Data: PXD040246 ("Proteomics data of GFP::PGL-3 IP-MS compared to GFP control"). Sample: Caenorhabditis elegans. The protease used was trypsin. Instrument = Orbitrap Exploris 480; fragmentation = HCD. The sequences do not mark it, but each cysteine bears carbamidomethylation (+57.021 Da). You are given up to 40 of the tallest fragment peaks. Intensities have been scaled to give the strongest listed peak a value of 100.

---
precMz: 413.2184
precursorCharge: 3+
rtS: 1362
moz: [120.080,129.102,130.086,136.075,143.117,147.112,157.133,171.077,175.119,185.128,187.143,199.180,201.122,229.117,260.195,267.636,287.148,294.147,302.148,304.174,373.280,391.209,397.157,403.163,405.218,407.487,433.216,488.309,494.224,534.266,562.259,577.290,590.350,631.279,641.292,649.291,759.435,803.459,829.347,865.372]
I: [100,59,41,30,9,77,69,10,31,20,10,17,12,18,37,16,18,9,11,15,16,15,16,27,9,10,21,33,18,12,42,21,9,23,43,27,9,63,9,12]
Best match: FREESTDIIK (confidence 99%)
Mods: none
Molecular formula: C54H88N14O19
Explained intensity: 56%
Bond coverage: 8 of 9
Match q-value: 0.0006
Source protein: CCDC93 N-terminal domain-containing protein (C31E10.5, Q93309)
Position in protein: 158-167
Organism: Caenorhabditis elegans
Ion assignments: y1 = 147.112 | y2 = 260.195 | y3 = 373.280 | y3^2 = 187.143 | y4 = 488.309 | b2 = 304.174 | b3 = 433.216 | b4 = 562.259 | b5 = 649.291 | b7 = 865.372 | y1-H2O = 129.102 | y1-NH3 = 130.086 | b2-NH3 = 287.148 | b5-H2O = 631.279 | a3 = 405.218 | a4 = 534.266 | internal-DI-CO = 201.122 | internal-DI = 229.117 | F immonium = 120.080